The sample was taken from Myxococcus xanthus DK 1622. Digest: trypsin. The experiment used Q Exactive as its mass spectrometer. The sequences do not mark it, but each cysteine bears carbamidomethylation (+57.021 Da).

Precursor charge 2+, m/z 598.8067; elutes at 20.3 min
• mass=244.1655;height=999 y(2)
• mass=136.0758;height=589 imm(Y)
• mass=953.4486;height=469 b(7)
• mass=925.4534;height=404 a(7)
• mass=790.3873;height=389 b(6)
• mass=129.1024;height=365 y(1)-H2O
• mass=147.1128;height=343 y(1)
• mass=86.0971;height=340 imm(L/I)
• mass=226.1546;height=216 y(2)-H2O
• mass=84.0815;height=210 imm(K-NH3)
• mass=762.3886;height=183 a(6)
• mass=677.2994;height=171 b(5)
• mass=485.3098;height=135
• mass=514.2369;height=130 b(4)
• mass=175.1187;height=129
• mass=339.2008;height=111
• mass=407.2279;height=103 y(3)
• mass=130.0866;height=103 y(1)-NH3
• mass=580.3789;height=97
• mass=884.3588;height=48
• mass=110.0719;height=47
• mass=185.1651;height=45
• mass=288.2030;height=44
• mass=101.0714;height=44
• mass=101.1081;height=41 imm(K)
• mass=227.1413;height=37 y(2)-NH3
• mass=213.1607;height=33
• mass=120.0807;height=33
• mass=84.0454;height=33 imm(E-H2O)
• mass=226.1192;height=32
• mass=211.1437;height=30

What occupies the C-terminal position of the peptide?
Residue: lysine (K).

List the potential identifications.
RNNEYLYPK, 0.99

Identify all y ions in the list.
y1, y2 and y3.